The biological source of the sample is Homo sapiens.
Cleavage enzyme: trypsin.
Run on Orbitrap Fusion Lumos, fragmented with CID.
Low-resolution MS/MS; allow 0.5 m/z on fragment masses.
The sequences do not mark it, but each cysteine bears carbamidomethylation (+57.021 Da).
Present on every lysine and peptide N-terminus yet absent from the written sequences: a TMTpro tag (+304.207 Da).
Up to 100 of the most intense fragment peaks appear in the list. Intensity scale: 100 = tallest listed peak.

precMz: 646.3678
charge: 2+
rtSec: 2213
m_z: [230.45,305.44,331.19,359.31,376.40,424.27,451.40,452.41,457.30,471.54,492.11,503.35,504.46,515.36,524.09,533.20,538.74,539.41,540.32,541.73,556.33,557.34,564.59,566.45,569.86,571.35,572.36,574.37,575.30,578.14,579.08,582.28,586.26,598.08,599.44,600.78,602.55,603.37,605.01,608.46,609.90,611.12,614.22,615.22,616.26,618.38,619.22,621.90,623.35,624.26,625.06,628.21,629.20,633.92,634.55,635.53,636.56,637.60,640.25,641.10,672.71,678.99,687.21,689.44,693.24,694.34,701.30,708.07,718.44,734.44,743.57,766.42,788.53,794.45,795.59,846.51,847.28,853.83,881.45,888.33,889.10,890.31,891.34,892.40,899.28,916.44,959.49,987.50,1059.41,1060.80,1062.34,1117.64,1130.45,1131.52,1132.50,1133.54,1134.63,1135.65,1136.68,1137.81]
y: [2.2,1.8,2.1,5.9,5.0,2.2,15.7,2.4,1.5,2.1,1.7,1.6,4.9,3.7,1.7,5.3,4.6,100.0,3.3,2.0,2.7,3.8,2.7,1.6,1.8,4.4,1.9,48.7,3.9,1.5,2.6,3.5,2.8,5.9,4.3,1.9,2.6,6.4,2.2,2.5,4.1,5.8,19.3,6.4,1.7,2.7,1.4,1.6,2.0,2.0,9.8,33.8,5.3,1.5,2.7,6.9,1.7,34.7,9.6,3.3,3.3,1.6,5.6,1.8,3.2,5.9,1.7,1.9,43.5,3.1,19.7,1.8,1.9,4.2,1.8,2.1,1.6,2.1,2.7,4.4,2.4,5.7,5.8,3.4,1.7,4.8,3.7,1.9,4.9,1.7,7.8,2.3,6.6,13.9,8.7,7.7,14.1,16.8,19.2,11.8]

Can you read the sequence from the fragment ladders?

The precursor m/z of 646.3678 at charge 2+ translates to a neutral mass of 1290.721 Da.

Here is the b series, read from the N-terminus and starting from a proton (1.007):
b1 376.40: +375.39 = A with the terminal +304.21
b2 504.46: +128.06 = Q
b3 603.37: +98.91 = V
b4 718.44: +115.07 = D
b5 846.51: +128.07 = Q
b6 959.49: +112.98 = L/I
b8 1117.64: +158.15 = a gap, perhaps A + S, or G + T
End of the b ladder to MH+ - H2O: 156.08 = R

Sequence with mass gaps: AQVDQL<gap 158.15>R. Mass does not tell L from I, so L stands for either.

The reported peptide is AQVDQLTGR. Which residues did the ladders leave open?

The gap of 158.15 is TG, calculated 158.069.
Its calculated mass is 1290.722 Da, and the precursor gives 1290.721.

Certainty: very high
Marked peaks: 376.40 [b1]; 504.46 [b2]; 556.33 [y5-H2O]; 557.34 [y5-NH3]; 574.37 [y5]; 586.26 [b3-NH3]; 603.37 [b3]; 637.60 [precursor-H2O 2+]; 718.44 [b4]; 846.51 [b5]; 916.44 [y8]; 959.49 [b6]; 1117.64 [b8]